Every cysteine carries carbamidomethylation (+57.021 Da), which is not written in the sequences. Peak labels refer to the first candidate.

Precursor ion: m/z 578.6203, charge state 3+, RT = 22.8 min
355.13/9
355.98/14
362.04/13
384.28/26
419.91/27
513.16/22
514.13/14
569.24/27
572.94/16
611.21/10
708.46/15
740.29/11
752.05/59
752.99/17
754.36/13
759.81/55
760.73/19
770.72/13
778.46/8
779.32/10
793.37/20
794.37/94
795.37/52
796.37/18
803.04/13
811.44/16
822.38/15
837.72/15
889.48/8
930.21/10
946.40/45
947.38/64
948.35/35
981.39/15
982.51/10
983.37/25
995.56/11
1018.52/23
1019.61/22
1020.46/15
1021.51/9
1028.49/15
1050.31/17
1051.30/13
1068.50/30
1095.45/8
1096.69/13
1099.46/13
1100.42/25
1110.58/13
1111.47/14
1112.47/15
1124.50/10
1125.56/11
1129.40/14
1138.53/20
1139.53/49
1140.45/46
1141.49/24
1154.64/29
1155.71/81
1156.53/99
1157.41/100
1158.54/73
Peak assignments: 384.28 is z_3, 513.16 is z_4, 611.21 is c_5, 708.46 is z_12(2+), 740.29 is c_6, 752.05 is z_13(2+), 754.36 is z_6, 759.81 is y_13(2+), 794.37 is b_14(2+), 811.44 is z_7, 981.39 is c_9, 995.56 is z_9, 1124.50 is z_10
Candidates, best first: {"NTSYQESPGLQERPK": 0.95}
Modified residues: none
Formula: C73H116N22O27
Error: +0.6 ppm
Intensity explained: 21%
Bonds covered: 9 of 14
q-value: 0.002
Source protein: Chaotic nuclear migration protein 67 (CNM67, P53865)
Location: 83-97
Neutral mass: 1732.839 Da
Stretches of unproven order: N1-T2, Y4-Q5, S7-P8, L10-Q11, R13-P14

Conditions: The biological source of the sample is Saccharomyces cerevisiae. The digesting enzyme was trypsin. Mass spectrometer Orbitrap Fusion, fragmentation EThcD. Low-resolution MS/MS; allow 0.5 m/z on fragment masses.